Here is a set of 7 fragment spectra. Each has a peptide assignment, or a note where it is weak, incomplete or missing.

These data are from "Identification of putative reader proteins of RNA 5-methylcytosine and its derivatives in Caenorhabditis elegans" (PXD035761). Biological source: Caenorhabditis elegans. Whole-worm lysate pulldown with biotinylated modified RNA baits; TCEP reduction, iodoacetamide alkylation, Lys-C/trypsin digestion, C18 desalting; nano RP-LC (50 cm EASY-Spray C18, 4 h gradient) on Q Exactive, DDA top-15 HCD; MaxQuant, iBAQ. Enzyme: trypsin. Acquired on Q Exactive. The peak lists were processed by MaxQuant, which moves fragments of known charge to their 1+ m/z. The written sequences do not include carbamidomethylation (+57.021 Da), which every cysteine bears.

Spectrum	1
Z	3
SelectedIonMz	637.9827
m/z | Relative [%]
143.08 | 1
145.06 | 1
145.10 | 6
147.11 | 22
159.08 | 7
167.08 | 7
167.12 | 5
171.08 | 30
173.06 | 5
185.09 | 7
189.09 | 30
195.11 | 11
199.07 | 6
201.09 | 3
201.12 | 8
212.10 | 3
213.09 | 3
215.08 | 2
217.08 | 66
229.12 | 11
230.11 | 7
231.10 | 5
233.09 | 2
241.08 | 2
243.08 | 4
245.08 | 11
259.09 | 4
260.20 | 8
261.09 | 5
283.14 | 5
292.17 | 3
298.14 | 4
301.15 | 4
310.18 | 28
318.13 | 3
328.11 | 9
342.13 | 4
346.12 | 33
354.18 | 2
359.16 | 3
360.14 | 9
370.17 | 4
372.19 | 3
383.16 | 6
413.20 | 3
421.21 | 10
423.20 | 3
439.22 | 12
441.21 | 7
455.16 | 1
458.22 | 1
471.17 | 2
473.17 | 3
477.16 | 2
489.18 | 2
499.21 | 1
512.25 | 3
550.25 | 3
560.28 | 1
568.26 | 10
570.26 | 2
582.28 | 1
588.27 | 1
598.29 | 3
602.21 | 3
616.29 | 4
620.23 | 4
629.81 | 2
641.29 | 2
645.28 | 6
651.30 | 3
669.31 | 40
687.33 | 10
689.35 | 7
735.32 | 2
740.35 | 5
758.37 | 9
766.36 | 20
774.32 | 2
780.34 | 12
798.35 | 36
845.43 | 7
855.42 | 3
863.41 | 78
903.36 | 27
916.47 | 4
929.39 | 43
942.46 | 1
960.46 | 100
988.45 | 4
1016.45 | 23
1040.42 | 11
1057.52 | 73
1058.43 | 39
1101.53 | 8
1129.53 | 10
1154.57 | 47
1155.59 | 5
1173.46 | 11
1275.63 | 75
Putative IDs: {"VESAASAAAPPPPPSSSSSSK": 0.99}
Order taken from the database: V1-E2, S3-A7
Interpreted peaks: y1 +K at 147.11, y6 at 582.28, y7 +S at 669.31, y8 +P at 766.36, y9 +P at 863.41, y10 +P at 960.46, y11 +P at 1057.52, y12 +P at 1154.57, b2 +VE at 229.12, b7 at 616.29, b8 +A at 687.33, b9 +A at 758.37, b10 +P at 855.42, y9-H2O^2 at 423.20, y10-H2O at 942.46, b3-H2O at 298.14, b7-H2O at 598.29, b9-H2O at 740.35, a2 at 201.12, int SAA-H2O at 212.10, int SAA at 230.11, int PPP at 292.17, int AASA at 301.15, int ESAA at 359.16

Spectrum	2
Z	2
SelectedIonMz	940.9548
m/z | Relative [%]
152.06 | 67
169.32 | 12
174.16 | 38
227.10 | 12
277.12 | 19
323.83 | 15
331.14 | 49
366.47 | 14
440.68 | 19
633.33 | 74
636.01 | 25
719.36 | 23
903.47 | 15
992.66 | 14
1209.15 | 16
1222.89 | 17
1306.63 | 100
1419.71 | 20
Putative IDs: {"AVCMLSNTTAIAEAWSR": 0.90}
Order taken from the database: A1-C3, S6-T9, A10-I11, A12-R17
Interpreted peaks: y6 at 719.36, y8 +AI at 903.47, y12 at 1306.63, y13 +L at 1419.71, b3 +AVC at 331.14

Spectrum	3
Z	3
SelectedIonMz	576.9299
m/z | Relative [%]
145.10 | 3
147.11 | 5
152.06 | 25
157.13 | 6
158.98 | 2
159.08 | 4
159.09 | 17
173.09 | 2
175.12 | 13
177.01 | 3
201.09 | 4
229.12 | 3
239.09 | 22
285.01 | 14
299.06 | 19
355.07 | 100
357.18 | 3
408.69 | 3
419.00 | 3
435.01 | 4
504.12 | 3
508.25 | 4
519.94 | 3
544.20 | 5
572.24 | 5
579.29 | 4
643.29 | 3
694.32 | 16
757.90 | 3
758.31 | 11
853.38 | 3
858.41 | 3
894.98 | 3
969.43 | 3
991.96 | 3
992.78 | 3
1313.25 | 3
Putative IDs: {"TAEQLDAELDAYM[Oxidation]SR": 0.90}
From protein: Chromatin target of PRMT1 protein C-terminal domain-containing protein (aly-2, O62183)
Order taken from the database: T1-A2, E3-L9, Y12-S14
Interpreted peaks: y1 +R at 175.12, y4 +YM[Oxidation]S at 572.24, y5 +A at 643.29, y6 +D at 758.31, b2 +TA at 173.09, y4-CH4SO at 508.25, y5-CH4SO at 579.29, y6-CH4SO at 694.32, y7-H2O at 853.38, a2 at 145.10

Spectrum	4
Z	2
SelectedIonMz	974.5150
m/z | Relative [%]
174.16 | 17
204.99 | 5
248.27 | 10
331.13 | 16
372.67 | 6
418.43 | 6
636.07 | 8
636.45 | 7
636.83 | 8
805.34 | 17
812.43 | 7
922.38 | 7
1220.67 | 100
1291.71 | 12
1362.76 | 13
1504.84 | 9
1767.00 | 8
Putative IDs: {"DTNLAAAAPILCAGVTVYK": 0.90}
From protein: Alcohol dehydrogenase 1 (adh-1, Q17334)
Order taken from the database: D1-N3, P9-K19
Interpreted peaks: y11 at 1220.67, y12 +A at 1291.71, y13 +A at 1362.76, y15 +AA at 1504.84, b3 +DTN at 331.13

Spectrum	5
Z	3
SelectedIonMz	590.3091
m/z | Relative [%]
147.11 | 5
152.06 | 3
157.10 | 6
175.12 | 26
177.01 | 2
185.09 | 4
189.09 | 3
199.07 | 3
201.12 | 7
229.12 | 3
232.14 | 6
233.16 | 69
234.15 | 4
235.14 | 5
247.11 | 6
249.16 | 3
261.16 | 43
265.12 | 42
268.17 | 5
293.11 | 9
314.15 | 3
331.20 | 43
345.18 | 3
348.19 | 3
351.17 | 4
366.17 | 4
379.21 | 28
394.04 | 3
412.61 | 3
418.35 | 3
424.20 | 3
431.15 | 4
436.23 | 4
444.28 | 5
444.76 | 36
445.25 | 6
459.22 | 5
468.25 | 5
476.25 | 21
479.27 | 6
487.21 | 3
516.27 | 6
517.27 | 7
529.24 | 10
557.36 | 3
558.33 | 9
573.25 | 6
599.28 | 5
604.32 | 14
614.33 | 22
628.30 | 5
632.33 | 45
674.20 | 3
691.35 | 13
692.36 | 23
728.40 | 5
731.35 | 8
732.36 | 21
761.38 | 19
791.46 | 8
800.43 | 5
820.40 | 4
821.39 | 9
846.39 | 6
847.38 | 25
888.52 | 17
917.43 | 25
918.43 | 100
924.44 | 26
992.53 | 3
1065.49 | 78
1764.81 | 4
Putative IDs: {"FLSPTTVVYEGVNQSK": 0.99}
From protein: Eukaryotic translation initiation factor 3 subunit L (eif-3.L, Q95QW0)
Order taken from the database: F1-L2, T5-V8, G11-V12, N13-Q14
Interpreted peaks: y1 +K at 147.11, y2 +S at 234.15, y4 +NQ at 476.25, y6 +GV at 632.33, y7 +E at 761.38, y8 +Y at 924.44, b2 +FL at 261.16, b3 +S at 348.19, b4 +P at 445.25, y3-NH3 at 345.18, y4-NH3 at 459.22, y6-H2O at 614.33, b7-H2O at 728.40, a2 at 233.16

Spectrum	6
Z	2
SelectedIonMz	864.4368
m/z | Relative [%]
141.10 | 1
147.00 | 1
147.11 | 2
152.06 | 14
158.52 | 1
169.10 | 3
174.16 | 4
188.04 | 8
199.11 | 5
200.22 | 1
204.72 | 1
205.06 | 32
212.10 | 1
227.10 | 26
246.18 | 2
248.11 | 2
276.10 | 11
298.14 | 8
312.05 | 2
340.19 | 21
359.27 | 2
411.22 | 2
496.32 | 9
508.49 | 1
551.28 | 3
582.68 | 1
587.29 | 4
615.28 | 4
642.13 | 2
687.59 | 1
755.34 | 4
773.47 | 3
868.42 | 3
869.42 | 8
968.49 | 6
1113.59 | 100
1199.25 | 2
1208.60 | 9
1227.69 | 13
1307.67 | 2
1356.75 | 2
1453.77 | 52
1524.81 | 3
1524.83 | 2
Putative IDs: {"GM[Oxidation]APELPEDLYHLVK": 0.99}
From protein: Small ribosomal subunit protein uS15 (rps-13, P51404)
Order taken from the database: G1-M2, P4-L6, P7-Y11
Interpreted peaks: y1 +K at 147.11, y2 +V at 246.18, y3 +L at 359.27, y4 +H at 496.32, y9 at 1113.59, b2 +GM[Oxidation] at 205.06, b3 +A at 276.10, b6 +PEL at 615.28, b3-CH4SO at 212.10, b6-CH4SO at 551.28, a3 at 248.11, a6 at 587.29, int AP-CO at 141.10, int AP at 169.10, int PE-CO at 199.11, int PE at 227.10, int APE at 298.14, int PEL at 340.19, int PEDLYH at 755.34

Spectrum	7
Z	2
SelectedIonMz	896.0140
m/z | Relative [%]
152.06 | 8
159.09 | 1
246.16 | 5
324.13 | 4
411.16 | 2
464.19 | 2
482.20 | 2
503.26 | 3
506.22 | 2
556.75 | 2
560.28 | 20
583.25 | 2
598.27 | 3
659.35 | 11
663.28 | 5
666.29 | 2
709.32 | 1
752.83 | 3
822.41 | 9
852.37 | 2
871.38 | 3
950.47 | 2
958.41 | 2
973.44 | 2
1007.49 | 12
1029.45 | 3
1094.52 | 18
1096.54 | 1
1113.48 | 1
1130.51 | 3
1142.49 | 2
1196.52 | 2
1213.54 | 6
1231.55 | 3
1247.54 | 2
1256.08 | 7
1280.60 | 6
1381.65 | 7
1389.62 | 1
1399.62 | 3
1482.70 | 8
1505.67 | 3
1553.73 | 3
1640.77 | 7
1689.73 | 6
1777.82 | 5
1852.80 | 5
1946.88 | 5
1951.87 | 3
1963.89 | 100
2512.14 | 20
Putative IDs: {"IHTGKTVPIVKGGEQAR": 0.40}
Interpreted peaks: y2 +AR at 246.16, y4 +EQ at 503.26, y5 +G at 560.28